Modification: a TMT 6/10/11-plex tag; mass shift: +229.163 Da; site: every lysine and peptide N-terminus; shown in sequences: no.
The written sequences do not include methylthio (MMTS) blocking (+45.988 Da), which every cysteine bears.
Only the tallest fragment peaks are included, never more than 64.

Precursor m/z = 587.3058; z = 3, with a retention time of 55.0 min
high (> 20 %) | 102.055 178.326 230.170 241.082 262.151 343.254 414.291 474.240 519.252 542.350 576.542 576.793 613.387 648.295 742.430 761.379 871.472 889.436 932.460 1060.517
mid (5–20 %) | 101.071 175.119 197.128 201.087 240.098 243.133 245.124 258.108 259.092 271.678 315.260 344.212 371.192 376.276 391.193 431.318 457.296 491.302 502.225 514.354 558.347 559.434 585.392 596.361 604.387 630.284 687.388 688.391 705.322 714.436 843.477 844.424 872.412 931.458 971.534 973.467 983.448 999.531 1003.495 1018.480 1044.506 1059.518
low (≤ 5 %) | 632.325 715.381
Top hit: LAQAEEQLEQESR [99%]
Precursor mass error: +0.3 ppm
Matched intensity: 67%
Bond coverage: 12 of 12
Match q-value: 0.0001
Species: Mus musculus
Neutral mass: 1758.896 Da
Residues whose order the peaks leave open: none
Matched peaks: [(542.350, "b3"), (613.387, "b4"), (742.430, "b5"), (648.295, "y5"), (761.379, "y6"), (230.170, "tag ion"), (414.291, "b2"), (519.252, "y4"), (102.055, "E immonium"), (871.472, "b6"), (262.151, "y2"), (889.436, "y7"), (241.082, "int. EE-H2O"), (343.254, "b1"), (240.098, "int. EQ-H2O"), (1018.480, "y8"), (999.531, "b7"), (872.412, "y7-NH3"), (391.193, "y3"), (585.392, "a4"), (630.284, "y5-H2O"), (175.119, "y1"), (714.436, "a5"), (201.087, "int. AE"), (259.092, "int. EE"), (596.361, "b4-NH3"), (101.071, "Q immonium"), (971.534, "a7"), (315.260, "a1"), (514.354, "a3"), (243.133, "int. LE"), (371.192, "int. EQL"), (502.225, "y4-NH3"), (843.477, "a6"), (258.108, "int. EQ"), (245.124, "y2-NH3")]

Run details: Sample origin: Mus musculus. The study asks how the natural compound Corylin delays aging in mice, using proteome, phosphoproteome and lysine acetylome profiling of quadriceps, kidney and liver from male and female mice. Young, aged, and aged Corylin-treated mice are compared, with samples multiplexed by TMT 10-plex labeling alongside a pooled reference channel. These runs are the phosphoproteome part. Conditions of this sample: strain: C57BL/6J; material: quadriceps muscle; extract: TiO2 phosphopeptide enrichment (acetyl-lysine flow-through); sex: male; mixed groups: young, aged, aged + Corylin, pooled reference. Enzymatic digestion was performed using trypsin. Measurements were performed with Orbitrap Fusion Lumos as the instrument.